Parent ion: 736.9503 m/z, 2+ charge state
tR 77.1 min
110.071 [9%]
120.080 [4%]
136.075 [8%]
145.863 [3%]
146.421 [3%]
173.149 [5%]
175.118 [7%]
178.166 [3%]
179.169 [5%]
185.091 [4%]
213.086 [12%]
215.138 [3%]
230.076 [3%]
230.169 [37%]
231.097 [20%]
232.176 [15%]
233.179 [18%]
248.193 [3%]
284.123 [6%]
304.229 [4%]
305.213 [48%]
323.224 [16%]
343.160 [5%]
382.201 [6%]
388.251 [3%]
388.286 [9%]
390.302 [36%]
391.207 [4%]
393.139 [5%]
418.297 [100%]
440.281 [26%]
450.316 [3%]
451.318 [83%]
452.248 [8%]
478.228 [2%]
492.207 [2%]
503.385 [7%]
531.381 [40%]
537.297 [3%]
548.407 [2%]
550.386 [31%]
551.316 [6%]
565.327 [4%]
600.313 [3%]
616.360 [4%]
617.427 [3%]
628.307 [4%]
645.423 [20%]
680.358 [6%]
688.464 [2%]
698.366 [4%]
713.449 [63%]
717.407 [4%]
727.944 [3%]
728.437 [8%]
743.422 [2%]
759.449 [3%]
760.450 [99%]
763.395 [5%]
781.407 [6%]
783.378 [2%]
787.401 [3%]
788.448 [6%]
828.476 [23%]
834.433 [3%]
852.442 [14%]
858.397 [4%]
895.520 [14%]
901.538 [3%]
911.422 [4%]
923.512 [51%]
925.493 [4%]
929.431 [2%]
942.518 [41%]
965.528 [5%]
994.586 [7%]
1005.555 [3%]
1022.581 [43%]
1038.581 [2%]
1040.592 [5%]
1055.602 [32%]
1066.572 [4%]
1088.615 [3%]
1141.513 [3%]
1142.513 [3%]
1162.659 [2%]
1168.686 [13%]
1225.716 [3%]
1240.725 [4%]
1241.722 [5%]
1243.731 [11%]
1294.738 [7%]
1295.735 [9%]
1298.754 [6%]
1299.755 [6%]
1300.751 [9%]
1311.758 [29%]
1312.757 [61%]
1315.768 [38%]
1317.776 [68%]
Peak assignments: 418.297 -> b1, 760.450 -> b4, 451.318 -> y1, 713.449 -> y3, 923.512 -> b5, 305.213 -> tag ion, 1022.581 -> b6, 942.518 -> y5, 531.381 -> b2, 390.302 -> a1, 1055.602 -> y6, 550.386 -> y2, 828.476 -> y4, 645.423 -> b3, 895.520 -> a5, 728.437 -> precursor-17^2, 136.075 -> Imm-Y, 994.586 -> a6, 503.385 -> a2, 393.139 -> int(NDY), 343.160 -> int(IND), 925.493 -> y5-17, 727.944 -> precursor-18^2, 617.427 -> a3, 230.076 -> int(ND), 1005.555 -> b6-17, 743.422 -> b4-17, 1038.581 -> y6-17, 492.207 -> int(NDYV)
Rank 1: [+304.2071]-LINDYVK[+304.2071]
Conf.: high
Alternative assignments: none
Modifications: a TMTpro tag on the N-terminus and a TMTpro tag on K7
Calculated mass: 1471.8896 Da
Precursor mass error: -2.4 ppm
Share of listed intensity explained: 56%
Backbone bonds with an ion: 6 of 6
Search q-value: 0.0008
Protein: Alpha-1-antichymotrypsin (SERPINA3, P01011)
Taxon: Homo sapiens
Measured neutral mass: 1471.886 Da
Order taken from the database: none

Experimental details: The sample was taken from Homo sapiens. The protein sample was treated with trypsin for digestion. Fragment spectra were generated by HCD and measured on Orbitrap Exploris 480.